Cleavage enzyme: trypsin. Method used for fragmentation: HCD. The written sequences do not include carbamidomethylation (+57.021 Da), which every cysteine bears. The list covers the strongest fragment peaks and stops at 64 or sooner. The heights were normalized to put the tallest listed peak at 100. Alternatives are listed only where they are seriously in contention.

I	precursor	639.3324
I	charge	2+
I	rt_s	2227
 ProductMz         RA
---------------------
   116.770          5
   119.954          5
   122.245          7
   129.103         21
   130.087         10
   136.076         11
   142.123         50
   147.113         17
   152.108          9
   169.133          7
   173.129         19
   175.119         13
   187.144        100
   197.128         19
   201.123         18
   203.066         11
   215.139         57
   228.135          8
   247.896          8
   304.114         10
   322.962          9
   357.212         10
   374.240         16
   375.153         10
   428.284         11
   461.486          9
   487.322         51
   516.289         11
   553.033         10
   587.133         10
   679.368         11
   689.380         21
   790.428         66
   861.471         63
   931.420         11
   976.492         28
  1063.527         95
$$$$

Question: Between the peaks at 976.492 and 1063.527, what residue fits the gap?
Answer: The difference is 87.035, which corresponds to serine (S), residue mass 87.032.

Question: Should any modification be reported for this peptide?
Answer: Yes, deamidation on N4.

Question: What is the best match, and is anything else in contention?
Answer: ITSN[Deamidated]ATSDLNIK (99%)

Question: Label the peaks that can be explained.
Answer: 129.103 -> y1-H2O, 130.087 -> y1-NH3, 147.113 -> y1, 187.144 -> a2, 197.128 -> b2-H2O, 203.066 -> internal SN[Deamidated], 215.139 -> b2, 228.135 -> internal LN, 304.114 -> internal TSN[Deamidated], 357.212 -> y3-NH3, 374.240 -> y3, 375.153 -> internal TSN[Deamidated]A, 487.322 -> y4, 689.380 -> y6, 790.428 -> y7, 861.471 -> y8, 976.492 -> y9, 1063.527 -> y10